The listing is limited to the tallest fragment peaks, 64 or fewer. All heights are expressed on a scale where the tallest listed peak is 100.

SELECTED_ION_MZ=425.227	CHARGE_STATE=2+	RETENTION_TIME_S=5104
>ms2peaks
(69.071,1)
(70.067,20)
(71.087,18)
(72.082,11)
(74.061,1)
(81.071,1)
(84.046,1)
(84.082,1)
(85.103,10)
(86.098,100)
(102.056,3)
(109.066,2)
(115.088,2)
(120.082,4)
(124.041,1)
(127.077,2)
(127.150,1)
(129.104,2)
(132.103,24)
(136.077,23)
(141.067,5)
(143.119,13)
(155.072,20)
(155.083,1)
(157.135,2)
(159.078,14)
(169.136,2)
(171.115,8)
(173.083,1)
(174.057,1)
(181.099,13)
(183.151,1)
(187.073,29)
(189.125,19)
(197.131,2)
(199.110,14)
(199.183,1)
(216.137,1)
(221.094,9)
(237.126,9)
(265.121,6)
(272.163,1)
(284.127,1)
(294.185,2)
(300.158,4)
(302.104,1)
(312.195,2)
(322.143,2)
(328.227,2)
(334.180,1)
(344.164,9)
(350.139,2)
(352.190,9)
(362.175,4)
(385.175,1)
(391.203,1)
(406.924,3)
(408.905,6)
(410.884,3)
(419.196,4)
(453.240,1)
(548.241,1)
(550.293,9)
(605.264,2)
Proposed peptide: GEIPTYGL
Est. probability: 99%
Close rivals: n/a
Modified residues: none
Matched intensity: 72%
Cleavages seen: 6 of 7
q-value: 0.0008
Protein's organism: Homo sapiens
Precursor neutral mass: 848.439 Da
Interpreted peaks: [(70.07, "imm P"), (74.06, "imm T"), (84.05, "imm E-H2O"), (86.10, "imm L/I"), (102.06, "imm E"), (132.10, "y1"), (136.08, "imm Y"), (159.08, "a2"), (171.12, "y2-H2O"), (181.10, "internal-PT-H2O"), (187.07, "b2"), (189.13, "y2"), (199.11, "internal-PT"), (221.09, "internal-YG"), (237.13, "internal-TY-CO"), (265.12, "internal-TY"), (272.16, "a3"), (294.19, "internal-IPT-H2O"), (300.16, "b3"), (312.20, "internal-IPT"), (322.14, "internal-TYG"), (334.18, "y3-H2O"), (344.16, "internal-PTY-H2O"), (352.19, "y3"), (362.18, "internal-PTY"), (419.20, "internal-PTYG"), (453.24, "y4"), (550.29, "y5")]

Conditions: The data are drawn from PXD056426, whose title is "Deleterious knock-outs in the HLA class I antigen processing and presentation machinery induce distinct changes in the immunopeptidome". The analysed material came from Homo sapiens. The sample: strain: HAP1; material: cultured cells; extract: HLA class I immunopeptides (W6/32 immunoprecipitation). The peptides were measured without protease digestion. Instrument: Q Exactive HF (fragmentation by HCD).